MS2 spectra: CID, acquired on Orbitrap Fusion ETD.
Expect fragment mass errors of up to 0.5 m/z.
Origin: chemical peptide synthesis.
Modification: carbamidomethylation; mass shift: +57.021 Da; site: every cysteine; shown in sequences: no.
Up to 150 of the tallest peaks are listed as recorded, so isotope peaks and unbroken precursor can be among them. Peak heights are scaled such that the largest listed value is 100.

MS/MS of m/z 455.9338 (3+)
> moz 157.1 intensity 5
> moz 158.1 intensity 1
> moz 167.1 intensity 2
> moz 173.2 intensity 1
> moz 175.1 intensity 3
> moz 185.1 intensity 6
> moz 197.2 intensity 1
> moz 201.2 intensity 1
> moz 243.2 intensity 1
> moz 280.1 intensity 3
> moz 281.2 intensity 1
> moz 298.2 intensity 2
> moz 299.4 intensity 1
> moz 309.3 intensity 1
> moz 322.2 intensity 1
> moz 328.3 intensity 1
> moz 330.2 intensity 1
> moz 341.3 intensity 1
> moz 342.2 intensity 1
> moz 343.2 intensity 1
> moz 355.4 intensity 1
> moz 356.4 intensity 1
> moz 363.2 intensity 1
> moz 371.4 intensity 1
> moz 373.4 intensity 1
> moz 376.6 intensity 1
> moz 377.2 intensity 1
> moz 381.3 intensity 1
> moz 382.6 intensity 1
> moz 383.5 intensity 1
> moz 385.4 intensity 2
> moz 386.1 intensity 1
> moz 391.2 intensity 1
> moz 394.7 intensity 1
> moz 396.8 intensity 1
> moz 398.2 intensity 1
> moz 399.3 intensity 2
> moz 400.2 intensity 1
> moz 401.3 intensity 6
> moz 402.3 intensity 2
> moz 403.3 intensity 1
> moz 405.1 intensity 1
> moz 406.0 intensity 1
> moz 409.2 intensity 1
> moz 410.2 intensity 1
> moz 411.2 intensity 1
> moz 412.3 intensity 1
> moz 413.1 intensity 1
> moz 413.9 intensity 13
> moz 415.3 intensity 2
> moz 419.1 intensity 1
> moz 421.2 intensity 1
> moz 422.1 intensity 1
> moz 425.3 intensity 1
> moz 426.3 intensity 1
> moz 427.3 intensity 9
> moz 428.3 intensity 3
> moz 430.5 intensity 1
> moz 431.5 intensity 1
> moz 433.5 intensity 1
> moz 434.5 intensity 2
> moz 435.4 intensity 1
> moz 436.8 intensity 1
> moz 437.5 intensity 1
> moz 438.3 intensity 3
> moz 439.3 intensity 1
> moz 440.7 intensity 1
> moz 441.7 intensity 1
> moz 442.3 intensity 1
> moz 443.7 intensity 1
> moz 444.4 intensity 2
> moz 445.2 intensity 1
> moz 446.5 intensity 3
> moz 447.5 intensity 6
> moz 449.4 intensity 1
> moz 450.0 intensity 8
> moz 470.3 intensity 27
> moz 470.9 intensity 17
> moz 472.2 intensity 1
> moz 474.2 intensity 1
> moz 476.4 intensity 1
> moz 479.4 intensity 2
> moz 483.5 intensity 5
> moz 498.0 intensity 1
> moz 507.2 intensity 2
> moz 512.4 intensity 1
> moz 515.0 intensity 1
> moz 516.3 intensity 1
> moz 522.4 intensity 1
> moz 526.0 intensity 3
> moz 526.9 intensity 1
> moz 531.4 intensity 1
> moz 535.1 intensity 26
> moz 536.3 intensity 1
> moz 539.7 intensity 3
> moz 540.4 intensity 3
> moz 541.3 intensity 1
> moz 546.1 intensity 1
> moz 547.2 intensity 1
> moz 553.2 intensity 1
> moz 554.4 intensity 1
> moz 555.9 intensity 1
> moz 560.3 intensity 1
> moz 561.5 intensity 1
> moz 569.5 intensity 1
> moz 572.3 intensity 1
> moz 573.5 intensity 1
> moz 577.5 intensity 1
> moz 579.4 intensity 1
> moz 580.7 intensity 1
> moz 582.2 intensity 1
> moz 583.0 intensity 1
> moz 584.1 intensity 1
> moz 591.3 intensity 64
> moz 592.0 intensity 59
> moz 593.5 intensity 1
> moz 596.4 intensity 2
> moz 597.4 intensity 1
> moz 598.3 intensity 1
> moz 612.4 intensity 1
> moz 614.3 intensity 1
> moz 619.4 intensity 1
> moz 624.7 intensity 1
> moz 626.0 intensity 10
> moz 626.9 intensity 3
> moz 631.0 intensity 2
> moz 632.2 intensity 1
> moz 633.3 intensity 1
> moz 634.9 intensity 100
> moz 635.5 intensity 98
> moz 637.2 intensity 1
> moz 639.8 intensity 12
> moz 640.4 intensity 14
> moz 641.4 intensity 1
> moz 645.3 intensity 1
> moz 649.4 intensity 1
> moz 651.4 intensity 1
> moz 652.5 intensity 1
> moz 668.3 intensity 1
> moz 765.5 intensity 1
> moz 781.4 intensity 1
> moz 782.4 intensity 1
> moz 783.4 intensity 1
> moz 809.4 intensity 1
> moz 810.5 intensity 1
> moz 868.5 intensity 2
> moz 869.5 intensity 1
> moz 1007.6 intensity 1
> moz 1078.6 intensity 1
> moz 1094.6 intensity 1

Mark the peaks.
634.9 (y_11++) | 591.3 (y_10++) | 470.3 (y_8++) | 535.1 (y_9++) | 413.9 (y_7++) | 626.0 (y_11-H2O++) | 427.3 (b_4) | 450.0 (precursor-H2O+++) | 185.1 (b_2) | 401.3 (y_3) | 483.5 (b_9++) | 280.1 (b_3-H2O) | 526.0 (y_9-H2O++) | 540.4 (b_5) | 175.1 (y_1) | 428.3 (b_4 13C) | 402.3 (y_3 13C) | 541.3 (b_5 13C)

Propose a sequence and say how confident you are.
PSLELGPRDLIR (confidence 99%)